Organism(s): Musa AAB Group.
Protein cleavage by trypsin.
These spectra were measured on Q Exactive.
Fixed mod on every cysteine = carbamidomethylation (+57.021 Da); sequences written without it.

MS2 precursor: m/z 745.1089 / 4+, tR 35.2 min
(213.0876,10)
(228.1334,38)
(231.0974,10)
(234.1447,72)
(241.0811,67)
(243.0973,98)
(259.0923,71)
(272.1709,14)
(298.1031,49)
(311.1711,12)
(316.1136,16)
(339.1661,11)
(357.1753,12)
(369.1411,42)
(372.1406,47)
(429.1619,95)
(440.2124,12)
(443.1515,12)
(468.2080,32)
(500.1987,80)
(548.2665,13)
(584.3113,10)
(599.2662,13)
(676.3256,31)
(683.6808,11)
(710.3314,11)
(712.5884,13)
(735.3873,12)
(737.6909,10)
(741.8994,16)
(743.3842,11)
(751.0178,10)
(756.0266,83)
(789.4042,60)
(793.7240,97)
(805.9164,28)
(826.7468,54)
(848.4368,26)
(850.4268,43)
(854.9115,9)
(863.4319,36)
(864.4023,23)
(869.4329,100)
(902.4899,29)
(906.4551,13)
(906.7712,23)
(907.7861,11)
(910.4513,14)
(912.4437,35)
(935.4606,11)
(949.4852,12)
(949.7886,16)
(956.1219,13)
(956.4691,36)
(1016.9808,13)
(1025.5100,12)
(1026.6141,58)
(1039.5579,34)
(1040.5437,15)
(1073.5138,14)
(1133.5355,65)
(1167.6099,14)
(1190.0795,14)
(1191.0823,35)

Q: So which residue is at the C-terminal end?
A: Lysine, written K.

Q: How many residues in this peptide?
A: 26 residues long.

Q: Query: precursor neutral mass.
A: The calculation (m/z − 1.00728) × 4 returns 2976.406 Da.

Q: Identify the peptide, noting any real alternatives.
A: (+42.01)-AEEGAVIGCHSVDEWKQHLLQANESK
Confidence in the match: very high, 99%

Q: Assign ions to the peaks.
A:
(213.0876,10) [?]
(228.1334,38) [int(GAV)]
(231.0974,10) [int(EE-CO)]
(234.1447,72) [y2]
(241.0811,67) [int(EE-H2O)]
(243.0973,98) [b2]
(259.0923,71) [int(EE)]
(272.1709,14) [?]
(298.1031,49) [int(EEG-H2O)]
(311.1711,12) [?]
(316.1136,16) [int(EEG)]
(339.1661,11) [?]
(357.1753,12) [int(EGAV)]
(369.1411,42) [?]
(372.1406,47) [b3]
(429.1619,95) [b4]
(440.2124,12) [?]
(443.1515,12) [?]
(468.2080,32) [?]
(500.1987,80) [b5]
(548.2665,13) [y5]
(584.3113,10) [y10^2]
(599.2662,13) [b6]
(676.3256,31) [y6]
(683.6808,11) [y17^3]
(710.3314,11) [?]
(712.5884,13) [?]
(735.3873,12) [?]
(737.6909,10) [?]
(741.8994,16) [?]
(743.3842,11) [?]
(751.0178,10) [?]
(756.0266,83) [y19^3]
(789.4042,60) [y7]
(793.7240,97) [y20^3]
(805.9164,28) [y13^2]
(826.7468,54) [y21^3]
(848.4368,26) [?]
(850.4268,43) [y22^3]
(854.9115,9) [y14-NH3^2]
(863.4319,36) [y14^2]
(864.4023,23) [?]
(869.4329,100) [y23^3]
(902.4899,29) [y8]
(906.4551,13) [?]
(906.7712,23) [?]
(907.7861,11) [?]
(910.4513,14) [?]
(912.4437,35) [y24^3]
(935.4606,11) [?]
(949.4852,12) [?]
(949.7886,16) [?]
(956.1219,13) [?]
(956.4691,36) [?]
(1016.9808,13) [?]
(1025.5100,12) [?]
(1026.6141,58) [?]
(1039.5579,34) [y9]
(1040.5437,15) [?]
(1073.5138,14) [?]
(1133.5355,65) [y19^2]
(1167.6099,14) [y10]
(1190.0795,14) [y20^2]
(1191.0823,35) [?]

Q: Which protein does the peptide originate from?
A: Phloem sap 13 kDa protein 1 (GSMUA_134980.1, A0A804IV47, Musa acuminata), residues 2 to 27.